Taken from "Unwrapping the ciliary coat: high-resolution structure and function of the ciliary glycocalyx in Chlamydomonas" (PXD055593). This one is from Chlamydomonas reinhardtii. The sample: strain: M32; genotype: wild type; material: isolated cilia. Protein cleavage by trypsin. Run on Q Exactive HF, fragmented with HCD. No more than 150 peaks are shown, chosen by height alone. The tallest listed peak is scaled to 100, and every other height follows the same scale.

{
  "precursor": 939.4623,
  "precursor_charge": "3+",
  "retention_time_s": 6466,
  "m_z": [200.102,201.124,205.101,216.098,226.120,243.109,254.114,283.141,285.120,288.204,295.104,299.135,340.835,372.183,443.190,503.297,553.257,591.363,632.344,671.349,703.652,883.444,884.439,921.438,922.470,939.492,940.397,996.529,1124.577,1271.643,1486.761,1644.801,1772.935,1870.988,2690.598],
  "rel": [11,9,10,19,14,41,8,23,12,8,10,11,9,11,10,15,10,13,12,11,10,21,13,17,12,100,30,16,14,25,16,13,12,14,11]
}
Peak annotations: 200.102 = QA internal | 201.124 = SL internal | 216.098 = SQ internal | 226.120 = PGA internal | 243.109 = b3 | 283.141 = PGAG internal | 288.204 = y2 | 299.135 = GSPG internal | 503.297 = y4 | 632.344 = y5 | 883.444 = y7 | 996.529 = y8 | 1124.577 = y9 | 1271.643 = y10 | 1486.761 = y12 | 1644.801 = y14
Candidate: GGQASTTSLGSPGAGTSQFQINHENTLR - fairly high, 90%
Mods: none
Elemental formula: C116H186N38O44
Monoisotopic mass: 2815.3485 Da
Mass error: +5.9 ppm
Cleavages seen: 10 of 27
Source protein: Uncharacterized protein (CHLRE_12g531800v5, A8IVW2)
Neutral mass: 2815.365 Da
Cleavage: one end was not made by the enzyme